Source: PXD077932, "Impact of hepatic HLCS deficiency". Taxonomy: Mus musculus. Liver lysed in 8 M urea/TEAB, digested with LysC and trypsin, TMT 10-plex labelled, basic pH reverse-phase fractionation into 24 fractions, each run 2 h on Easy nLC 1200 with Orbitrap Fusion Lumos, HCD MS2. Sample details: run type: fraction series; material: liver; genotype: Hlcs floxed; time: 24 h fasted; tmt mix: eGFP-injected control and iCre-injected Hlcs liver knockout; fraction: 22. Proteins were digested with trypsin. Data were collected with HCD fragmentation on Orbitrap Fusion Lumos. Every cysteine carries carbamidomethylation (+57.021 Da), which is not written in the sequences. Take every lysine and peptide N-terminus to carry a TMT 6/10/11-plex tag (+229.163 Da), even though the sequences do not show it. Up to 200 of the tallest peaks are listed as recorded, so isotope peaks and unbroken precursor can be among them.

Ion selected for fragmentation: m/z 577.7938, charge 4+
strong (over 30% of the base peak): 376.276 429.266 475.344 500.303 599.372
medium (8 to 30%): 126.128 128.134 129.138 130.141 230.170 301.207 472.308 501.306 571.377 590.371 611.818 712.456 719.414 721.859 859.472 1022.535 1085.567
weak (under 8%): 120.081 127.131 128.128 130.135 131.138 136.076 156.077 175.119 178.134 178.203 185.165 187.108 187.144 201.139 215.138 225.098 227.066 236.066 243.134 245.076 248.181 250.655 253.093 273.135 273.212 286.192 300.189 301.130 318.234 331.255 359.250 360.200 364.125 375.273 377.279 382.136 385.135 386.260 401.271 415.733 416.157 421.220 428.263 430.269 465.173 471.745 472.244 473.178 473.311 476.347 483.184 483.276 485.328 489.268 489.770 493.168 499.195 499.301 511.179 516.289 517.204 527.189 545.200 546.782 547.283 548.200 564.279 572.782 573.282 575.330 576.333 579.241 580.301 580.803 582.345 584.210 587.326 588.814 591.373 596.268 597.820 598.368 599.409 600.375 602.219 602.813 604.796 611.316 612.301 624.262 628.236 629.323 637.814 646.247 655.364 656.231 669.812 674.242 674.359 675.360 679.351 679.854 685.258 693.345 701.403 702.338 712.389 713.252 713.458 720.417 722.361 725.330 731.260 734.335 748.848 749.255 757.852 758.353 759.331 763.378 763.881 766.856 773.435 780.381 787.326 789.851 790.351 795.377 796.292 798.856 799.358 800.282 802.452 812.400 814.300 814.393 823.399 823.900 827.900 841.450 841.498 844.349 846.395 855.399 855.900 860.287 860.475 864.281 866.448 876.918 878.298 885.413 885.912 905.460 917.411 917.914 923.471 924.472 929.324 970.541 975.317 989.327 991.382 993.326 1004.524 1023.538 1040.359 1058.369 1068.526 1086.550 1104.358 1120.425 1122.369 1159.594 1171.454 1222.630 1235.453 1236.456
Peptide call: AQAVLEEDHYGM[Oxidation]EDVK
ID confidence: confident, 99%
Other contenders: nothing close
Calculated mass: 2307.1459 Da | Error: +0.1 ppm | Backbone bonds with an ion: 15 of 15 | Protein: Lon protease homolog, mitochondrial (Lonp1, Q8CGK3) | Measured neutral mass: 2307.146 Da | Order not shown by the fragments: none
What each peak is: [(126.13, "tag reporter"), (127.13, "tag reporter"), (128.13, "tag reporter"), (128.13, "tag reporter"), (129.14, "tag reporter"), (130.14, "tag reporter"), (130.14, "tag reporter"), (131.14, "tag reporter"), (136.08, "immonium Y"), (215.14, "internal-LE-CO"), (225.10, "internal-DH-CO"), (227.07, "internal-ED-H2O"), (230.17, "cleaved tag"), (243.13, "internal-LE"), (245.08, "internal-ED"), (253.09, "internal-DH"), (273.14, "internal-HY-CO"), (273.21, "a1"), (301.13, "internal-HY"), (301.21, "b1"), (359.25, "y1-NH3"), (364.13, "internal-EDH-H2O"), (376.28, "y1"), (377.28, "y1 13C"), (382.14, "internal-EDH"), (401.27, "a2"), (416.16, "internal-DHY"), (429.27, "b2"), (430.27, "b2 13C"), (472.31, "a3"), (473.18, "internal-DHYG"), (473.31, "a3 13C"), (475.34, "y2"), (476.35, "y2 13C"), (483.28, "b3-NH3"), (500.30, "b3"), (501.31, "b3 13C"), (511.18, "internal-EEDH"), (545.20, "internal-EDHY"), (571.38, "a4"), (580.30, "y8-CH4SO++"), (580.80, "y8-CH4SO++ 13C"), (582.35, "b4-NH3"), (590.37, "y3"), (591.37, "y3 13C"), (599.37, "b4"), (600.38, "b4 13C"), (602.81, "b9-H2O++"), (611.82, "b9++"), (612.30, "y8++"), (637.81, "y9-CH4SO++"), (669.81, "y9++"), (693.35, "b10++"), (701.40, "y4-H2O"), (702.34, "y10-CH4SO++"), (712.46, "b5"), (713.46, "b5 13C"), (719.41, "y4"), (720.42, "y4 13C"), (721.86, "b11++"), (722.36, "b11++ 13C"), (725.33, "y10-H2O++"), (734.34, "y10++"), (766.86, "y11-CH4SO++"), (789.85, "y11-H2O++"), (790.35, "y11-H2O++ 13C"), (795.38, "b12++"), (798.86, "y11++"), (799.36, "y11++ 13C"), (802.45, "y5-CH4SO"), (823.40, "y12-CH4SO++"), (823.90, "y12-CH4SO++ 13C"), (841.50, "b6"), (846.40, "y12-H2O++"), (855.40, "y12++"), (855.90, "y12++ 13C"), (859.47, "y6-CH4SO"), (860.48, "y6-CH4SO 13C"), (866.45, "y5"), (905.46, "y6-H2O"), (917.41, "b14++"), (917.91, "b14++ 13C"), (923.47, "y6"), (924.47, "y6 13C"), (970.54, "b7"), (1022.54, "y7-CH4SO"), (1023.54, "y7-CH4SO 13C"), (1085.57, "b8"), (1159.59, "y8-CH4SO"), (1222.63, "b9")]